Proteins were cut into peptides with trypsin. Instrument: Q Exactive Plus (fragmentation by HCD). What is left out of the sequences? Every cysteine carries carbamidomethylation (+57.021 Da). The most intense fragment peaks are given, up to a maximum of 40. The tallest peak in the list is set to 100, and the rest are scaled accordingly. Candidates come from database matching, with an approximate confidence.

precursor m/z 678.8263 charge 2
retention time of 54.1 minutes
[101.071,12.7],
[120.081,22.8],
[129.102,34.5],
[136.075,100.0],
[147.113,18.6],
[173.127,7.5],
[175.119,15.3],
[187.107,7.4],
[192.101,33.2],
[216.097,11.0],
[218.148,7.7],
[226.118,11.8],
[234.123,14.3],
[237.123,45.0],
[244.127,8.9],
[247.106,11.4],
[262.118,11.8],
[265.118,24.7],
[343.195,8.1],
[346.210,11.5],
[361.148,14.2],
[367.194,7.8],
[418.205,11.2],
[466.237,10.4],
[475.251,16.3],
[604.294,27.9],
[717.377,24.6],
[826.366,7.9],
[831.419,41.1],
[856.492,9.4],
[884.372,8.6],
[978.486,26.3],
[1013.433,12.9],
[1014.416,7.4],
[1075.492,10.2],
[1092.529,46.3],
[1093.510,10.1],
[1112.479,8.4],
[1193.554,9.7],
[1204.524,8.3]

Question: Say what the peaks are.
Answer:
y1 +K	147.11
y2 +A	218.15
y3 +Q	346.21
y4 +E	475.25
y5 +E	604.29
y6 +L	717.38
y7 +N	831.42
y8 +F	978.49
y9 +N	1092.53
b2 +YT	265.12
y1-H2O	129.10
b2-H2O	247.11
b3-H2O	361.15
a2	237.12
int(TN)	216.10
int(NF-CO)	234.12
int(NF)	262.12
imm Q	101.07
imm F	120.08
imm Y	136.08

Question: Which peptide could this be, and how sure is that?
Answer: YTNFNLEEQAK
Match probability: 0.99

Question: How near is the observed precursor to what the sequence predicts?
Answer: Calculation gives m/z 678.8251, hence an error of +1.7 ppm.

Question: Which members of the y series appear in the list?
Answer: y1, y2, y3, y4, y5, y6, y7, y8 and y9.

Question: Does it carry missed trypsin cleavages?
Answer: Zero.